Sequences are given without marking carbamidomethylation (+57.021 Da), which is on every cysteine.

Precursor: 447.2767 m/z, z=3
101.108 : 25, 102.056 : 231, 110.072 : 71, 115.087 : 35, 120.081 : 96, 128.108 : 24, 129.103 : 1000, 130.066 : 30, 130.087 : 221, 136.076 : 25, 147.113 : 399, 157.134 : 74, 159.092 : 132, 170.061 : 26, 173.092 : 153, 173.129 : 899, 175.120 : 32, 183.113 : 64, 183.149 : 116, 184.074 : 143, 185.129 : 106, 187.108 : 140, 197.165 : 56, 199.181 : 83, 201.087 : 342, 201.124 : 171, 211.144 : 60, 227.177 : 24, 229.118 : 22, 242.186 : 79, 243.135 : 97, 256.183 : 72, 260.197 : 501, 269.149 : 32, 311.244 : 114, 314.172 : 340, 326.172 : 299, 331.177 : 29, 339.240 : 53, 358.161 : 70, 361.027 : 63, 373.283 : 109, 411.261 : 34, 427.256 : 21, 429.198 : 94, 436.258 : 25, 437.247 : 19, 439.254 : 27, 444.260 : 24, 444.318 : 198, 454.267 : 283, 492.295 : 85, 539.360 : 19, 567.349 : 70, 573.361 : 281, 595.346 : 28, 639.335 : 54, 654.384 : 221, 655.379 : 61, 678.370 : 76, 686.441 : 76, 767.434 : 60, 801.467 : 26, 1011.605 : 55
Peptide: no confident match

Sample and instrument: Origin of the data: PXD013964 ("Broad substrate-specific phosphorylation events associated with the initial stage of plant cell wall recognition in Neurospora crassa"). The sample originates from Neurospora crassa. For digestion, trypsin was used. Spectrometer: Q Exactive.